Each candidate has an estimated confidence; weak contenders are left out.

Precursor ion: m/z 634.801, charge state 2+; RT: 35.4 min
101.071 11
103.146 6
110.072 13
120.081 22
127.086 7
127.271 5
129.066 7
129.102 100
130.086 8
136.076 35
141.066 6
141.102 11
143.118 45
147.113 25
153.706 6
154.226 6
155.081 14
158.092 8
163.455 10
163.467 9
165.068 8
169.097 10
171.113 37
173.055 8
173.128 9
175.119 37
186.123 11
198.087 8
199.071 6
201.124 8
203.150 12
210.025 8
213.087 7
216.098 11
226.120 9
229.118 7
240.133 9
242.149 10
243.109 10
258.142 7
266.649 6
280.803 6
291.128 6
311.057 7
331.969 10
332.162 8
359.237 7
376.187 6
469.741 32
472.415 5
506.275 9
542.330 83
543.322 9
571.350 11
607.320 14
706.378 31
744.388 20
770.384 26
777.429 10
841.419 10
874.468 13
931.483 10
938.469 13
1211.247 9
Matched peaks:
ion	m/z
y1 +R	175.119
y3 +AI	359.237
y4 +M[Oxidation]	506.275
y5 +T	607.320
y6 +Y	770.384
y7 +A	841.419
y8 +P	938.469
y8++	469.741
b2 +GD	173.055
y1-NH3	158.092
y5-CH4SO	543.322
internal PAY	332.162
immonium Y	136.076
Hits: {"GDTGPAYTM[Oxidation]AIR": "99%"}
Modifications: oxidation on M9
Monoisotopic mass: 1267.5867 Da
Matched intensity: 23%
Backbone bonds with an ion: 8 of 11
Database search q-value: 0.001
Measured neutral mass: 1267.587 Da

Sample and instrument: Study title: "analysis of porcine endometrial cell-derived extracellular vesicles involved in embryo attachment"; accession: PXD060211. organism=Sus scrofa domesticus. Sample details: strain: primary endometrial cells; material: extracellular vesicles from cell culture medium; medium: DMEM without fetal bovine serum. Cleaved with trypsin. MS used: Q Exactive.